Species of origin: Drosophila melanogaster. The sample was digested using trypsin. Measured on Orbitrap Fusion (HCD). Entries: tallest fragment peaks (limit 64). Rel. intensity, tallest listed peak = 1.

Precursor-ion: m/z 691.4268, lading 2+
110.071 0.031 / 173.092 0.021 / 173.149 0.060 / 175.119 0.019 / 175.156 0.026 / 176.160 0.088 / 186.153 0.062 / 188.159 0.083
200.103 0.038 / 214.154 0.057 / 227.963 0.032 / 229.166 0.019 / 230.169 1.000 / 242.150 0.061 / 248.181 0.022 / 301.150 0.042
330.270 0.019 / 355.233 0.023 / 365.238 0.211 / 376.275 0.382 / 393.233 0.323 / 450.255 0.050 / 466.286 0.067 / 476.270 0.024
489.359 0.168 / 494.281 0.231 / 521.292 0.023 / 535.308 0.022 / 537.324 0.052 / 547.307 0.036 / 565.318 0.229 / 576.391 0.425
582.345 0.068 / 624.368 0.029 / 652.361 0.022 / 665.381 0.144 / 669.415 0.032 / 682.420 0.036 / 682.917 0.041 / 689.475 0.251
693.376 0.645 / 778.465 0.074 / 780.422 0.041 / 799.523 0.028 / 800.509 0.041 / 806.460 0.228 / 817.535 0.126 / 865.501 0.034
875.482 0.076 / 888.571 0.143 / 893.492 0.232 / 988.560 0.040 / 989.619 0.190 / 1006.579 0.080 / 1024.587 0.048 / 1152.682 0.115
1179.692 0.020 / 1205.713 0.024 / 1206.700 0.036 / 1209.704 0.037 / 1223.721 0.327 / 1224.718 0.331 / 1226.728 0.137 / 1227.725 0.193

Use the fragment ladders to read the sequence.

Charge 2+ and m/z 691.4268 put the neutral mass of the precursor at 1380.839 Da.

The y ions, taken from the C-terminus, build up from water plus a proton (19.018):
y1 376.275: +357.257 = K(+229.16)
y2 489.359: +113.084 = L/I
y3 576.391: +87.032 = S
y4 689.475: +113.084 = L/I
y5 817.535: +128.060 = Q
y6 888.571: +71.036 = A
y7 989.619: +101.048 = T
From the end of the y ladder to the whole peptide (MH+): 392.23 = Y with the terminal +229.16

b ladder, starting at 1.007 for a proton, read from the N-terminus:
b1 393.233: +392.226 = Y with the terminal +229.16
b2 494.281: +101.048 = T
b3 565.318: +71.037 = A
b4 693.376: +128.058 = Q
b5 806.460: +113.084 = L/I
b6 893.492: +87.032 = S
b7 1006.579: +113.087 = L/I
What remains between the final b ion and the whole peptide (MH+, less water)? 357.26 = K(+229.16)

Calculated mass 1380.838 Da; matched peptide [TMT6plex]-YTAQISLK[TMT6plex]. Caveat: nothing in these steps tells L from I.

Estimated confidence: secure, 99%
Interpreted peaks:
173.092,internal TA
200.103,internal AQ
214.154,internal QI-CO
230.169,intact tag
242.150,internal QI
301.150,internal TAQ
365.238,a1+
376.275,y1+
393.233,b1+
466.286,a2+
476.270,b2-H2O+
489.359,y2+
494.281,b2+
537.324,a3+
547.307,b3-H2O+
565.318,b3+
576.391,y3+
665.381,a4+
682.420,precursor-H2O++
682.917,precursor-NH3++
689.475,y4+
693.376,b4+
778.465,a5+
799.523,y5-H2O+
800.509,y5-NH3+
806.460,b5+
817.535,y5+
865.501,a6+
875.482,b6-H2O+
888.571,y6+
893.492,b6+
988.560,b7-H2O+
989.619,y7+
1006.579,b7+